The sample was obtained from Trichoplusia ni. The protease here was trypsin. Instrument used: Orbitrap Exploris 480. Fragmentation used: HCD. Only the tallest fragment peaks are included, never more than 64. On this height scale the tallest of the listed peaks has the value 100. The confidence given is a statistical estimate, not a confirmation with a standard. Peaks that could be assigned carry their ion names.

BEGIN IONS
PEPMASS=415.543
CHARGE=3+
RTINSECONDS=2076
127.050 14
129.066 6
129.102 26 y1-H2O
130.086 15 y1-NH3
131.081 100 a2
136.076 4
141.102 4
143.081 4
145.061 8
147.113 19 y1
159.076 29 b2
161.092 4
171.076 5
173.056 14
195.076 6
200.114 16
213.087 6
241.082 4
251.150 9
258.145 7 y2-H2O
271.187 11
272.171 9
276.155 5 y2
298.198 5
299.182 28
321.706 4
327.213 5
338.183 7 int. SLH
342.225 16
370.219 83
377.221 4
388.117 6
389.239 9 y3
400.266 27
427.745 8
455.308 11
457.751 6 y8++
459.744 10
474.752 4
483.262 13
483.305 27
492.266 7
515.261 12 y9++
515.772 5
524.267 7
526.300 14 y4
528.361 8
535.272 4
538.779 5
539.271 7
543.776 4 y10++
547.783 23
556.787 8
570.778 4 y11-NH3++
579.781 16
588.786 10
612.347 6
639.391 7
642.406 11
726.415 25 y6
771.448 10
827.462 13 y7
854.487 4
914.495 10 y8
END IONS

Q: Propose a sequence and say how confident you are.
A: SAGDSTSLHLEK [very high]

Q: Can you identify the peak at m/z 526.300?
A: That's y4 at m/z 526.300, in other words the last 4 residues (HLEK), charge 1+.

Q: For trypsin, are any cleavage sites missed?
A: None present.

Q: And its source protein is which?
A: DNA ligase 1 isoform X1 (LOC113501346, A0A7E5WDK9), residues 941 to 952.